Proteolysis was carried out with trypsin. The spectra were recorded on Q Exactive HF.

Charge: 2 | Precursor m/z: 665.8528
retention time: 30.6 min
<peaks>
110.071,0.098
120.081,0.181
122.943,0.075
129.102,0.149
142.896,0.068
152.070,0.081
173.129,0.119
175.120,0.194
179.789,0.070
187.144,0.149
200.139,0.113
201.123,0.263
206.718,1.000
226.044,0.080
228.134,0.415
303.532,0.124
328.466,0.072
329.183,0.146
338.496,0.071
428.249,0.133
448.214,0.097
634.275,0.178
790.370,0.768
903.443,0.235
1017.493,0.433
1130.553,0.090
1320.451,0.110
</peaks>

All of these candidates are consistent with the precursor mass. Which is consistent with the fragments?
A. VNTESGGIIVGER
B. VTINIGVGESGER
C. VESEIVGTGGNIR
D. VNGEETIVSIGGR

VTINIGVGESGER (B). Ion matches (b and y): 1 for A, 8 for B, 1 for C and 1 for D.

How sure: 99%
Labelled peaks: 173.129 -> a2; 175.120 -> y1; 200.139 -> internal IN-CO; 201.123 -> b2; 228.134 -> internal IN; 329.183 -> internal TIN; 428.249 -> b4; 448.214 -> y4; 634.275 -> y6; 790.370 -> y8; 903.443 -> y9; 1017.493 -> y10